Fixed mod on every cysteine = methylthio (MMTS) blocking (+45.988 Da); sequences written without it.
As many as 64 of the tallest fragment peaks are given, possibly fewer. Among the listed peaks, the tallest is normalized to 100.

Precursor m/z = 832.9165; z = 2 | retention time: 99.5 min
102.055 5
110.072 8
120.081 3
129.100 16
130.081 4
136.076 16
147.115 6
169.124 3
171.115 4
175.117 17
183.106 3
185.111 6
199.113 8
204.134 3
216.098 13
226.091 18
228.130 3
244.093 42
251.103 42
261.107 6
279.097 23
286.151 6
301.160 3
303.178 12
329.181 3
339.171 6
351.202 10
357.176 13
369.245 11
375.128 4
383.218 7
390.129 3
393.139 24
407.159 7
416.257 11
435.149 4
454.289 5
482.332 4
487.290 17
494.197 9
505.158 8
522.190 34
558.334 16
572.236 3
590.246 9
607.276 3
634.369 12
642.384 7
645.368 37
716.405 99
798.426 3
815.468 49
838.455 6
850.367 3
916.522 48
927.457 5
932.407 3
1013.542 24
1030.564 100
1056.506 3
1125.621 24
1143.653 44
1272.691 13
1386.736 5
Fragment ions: 175.117: y1, 303.178: y2, 416.257: y3, 487.290: y4, 558.334: y5, 645.368: y6, 716.405: y7, 815.468: y8, 916.522: y9, 1030.564: y10, 1143.653: y11, 1272.691: y12, 1386.736: y13, 279.097: b2, 393.139: b3, 522.190: b4, 850.367: b7, 286.151: y2-NH3, 1013.542: y10-NH3, 1125.621: y11-H2O, 375.128: b3-H2O, 505.158: b4-NH3, 932.407: b8-NH3, 251.103: a2, 216.098: NT internal, 244.093: NE internal, 329.181: LNT internal, 357.176: NEL internal, 407.159: YNE internal, 102.055: E immonium, 136.076: Y immonium
Assignment: DYNELNTVASAAIQR [99%]
Modifications: none; Formula: C70H113N21O26; Theoretical neutral mass: 1663.8166 Da; Precursor error: +1.1 ppm; Matched intensity: 79%; Backbone bonds with an ion: 13 of 14; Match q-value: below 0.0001; From protein: Carboxypeptidase B (CPB1, E1BW20); Residues: 323-337; Species: Gallus gallus; Residues the ladder does not order: D1-Y2

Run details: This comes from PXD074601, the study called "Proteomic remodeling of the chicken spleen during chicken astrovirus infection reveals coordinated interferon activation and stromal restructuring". The sample was prepared from Gallus gallus. Sample details: strain: specific-pathogen-free White Leghorn; material: spleen; time: 4 days post-infection. Protein cleavage by trypsin. Instrument: Q Exactive.